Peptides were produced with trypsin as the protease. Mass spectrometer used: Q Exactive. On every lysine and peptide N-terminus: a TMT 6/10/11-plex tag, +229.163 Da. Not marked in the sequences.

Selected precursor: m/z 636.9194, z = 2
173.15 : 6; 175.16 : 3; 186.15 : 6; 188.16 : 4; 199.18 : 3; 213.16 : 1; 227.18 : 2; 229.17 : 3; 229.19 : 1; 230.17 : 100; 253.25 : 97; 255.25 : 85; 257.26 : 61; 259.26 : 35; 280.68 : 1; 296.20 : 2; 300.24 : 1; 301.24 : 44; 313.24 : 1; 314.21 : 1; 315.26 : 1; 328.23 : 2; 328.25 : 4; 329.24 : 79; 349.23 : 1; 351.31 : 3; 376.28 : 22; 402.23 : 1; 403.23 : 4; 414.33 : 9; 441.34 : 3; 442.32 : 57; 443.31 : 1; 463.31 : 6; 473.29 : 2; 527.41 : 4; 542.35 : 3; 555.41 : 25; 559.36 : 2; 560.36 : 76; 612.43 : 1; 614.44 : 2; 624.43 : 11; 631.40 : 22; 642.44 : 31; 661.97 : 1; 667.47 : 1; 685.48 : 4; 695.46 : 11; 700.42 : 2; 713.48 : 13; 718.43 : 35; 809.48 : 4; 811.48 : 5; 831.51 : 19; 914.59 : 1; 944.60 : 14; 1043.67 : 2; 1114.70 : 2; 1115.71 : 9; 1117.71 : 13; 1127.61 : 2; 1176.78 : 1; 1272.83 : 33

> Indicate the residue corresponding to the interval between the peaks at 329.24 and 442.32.
The residue mass of leucine or isoleucine (L/I) is 113.08, which matches the gap of 113.08.

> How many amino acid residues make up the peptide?
Number of residues: 8.

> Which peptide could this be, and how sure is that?
VIISAPSK
Estimated probability: 99%

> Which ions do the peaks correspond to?
199.18 internal II-CO, 227.18 internal II, 230.17 tag ion, 296.20 internal IIS-H2O, 301.24 a1, 314.21 internal IIS, 329.24 b1, 376.28 y1, 414.33 a2, 442.32 b2, 463.31 y2, 527.41 a3, 542.35 y3-H2O, 555.41 b3, 560.36 y3, 614.44 a4, 624.43 b4-H2O, 631.40 y4, 642.44 b4, 685.48 a5, 695.46 b5-H2O, 700.42 y5-H2O, 713.48 b5, 718.43 y5, 831.51 y6, 944.60 y7, 1272.83 parent

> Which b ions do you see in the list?
b1, b2, b3, b4 and b5.

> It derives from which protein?
Glyceraldehyde-3-phosphate dehydrogenase, cytosolic (GAPC1, P34922, Pisum sativum), residues 122 to 129 (other genes whose proteins hold it: 3).

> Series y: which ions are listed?
y1, y2, y3, y4, y5, y6 and y7.

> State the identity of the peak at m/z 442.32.
The ion at m/z 442.32 is b2, corresponding to the first 2 residues (VI), charge 1+.